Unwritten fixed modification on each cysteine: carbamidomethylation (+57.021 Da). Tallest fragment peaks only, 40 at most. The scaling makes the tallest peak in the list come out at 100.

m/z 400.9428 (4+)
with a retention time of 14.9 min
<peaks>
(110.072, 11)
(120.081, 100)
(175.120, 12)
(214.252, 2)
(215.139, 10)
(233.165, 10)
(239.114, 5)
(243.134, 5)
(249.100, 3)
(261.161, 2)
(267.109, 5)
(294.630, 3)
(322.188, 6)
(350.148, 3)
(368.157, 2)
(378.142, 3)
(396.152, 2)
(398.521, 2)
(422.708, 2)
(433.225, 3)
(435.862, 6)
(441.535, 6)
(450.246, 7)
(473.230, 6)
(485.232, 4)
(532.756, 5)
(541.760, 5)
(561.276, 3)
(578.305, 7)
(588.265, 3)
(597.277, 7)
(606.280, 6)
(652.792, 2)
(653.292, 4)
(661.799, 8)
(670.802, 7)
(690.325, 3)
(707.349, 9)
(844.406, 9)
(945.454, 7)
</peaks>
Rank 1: FLEEHTHEQQFR
Confidence in the match: very high
Theoretical neutral mass: 1599.7430 Da | Mass error: -0.6 ppm | Backbone bonds with an ion: 11 of 11 | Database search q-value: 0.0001 | Source protein: Serpin B6 (serpinb1l3, Q7T309) | Location: 176-187 | Protein's organism: Danio rerio | Precursor neutral mass: 1599.742 Da | Stretches of unproven order: none
Annotated peaks: {"imm H": 110.072, "imm F": 120.081, "y1": 175.120, "int LE-28": 215.139, "a2": 233.165, "int HT": 239.114, "int LE": 243.134, "int EH-18": 249.100, "b2": 261.161, "int EH": 267.109, "y2": 322.188, "int EHT-18": 350.148, "int EHT": 368.157, "int EEH-18": 378.142, "int EEH": 396.152, "y6^2": 422.708, "y3-17": 433.225, "y3": 450.246, "y7^2": 473.230, "y11^3": 485.232, "y8-18^2": 532.756, "y8^2": 541.760, "y4-17": 561.276, "y4": 578.305, "y9-18^2": 597.277, "y9^2": 606.280, "y10-18^2": 661.799, "y10^2": 670.802, "y5-17": 690.325, "y5": 707.349, "y6": 844.406, "y7": 945.454}

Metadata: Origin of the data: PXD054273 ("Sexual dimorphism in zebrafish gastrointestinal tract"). Organism(s): Danio rerio. Sample conditions: material: gastrointestinal tract. Proteins were cut into peptides with trypsin. Instrument: Q Exactive HF, HCD.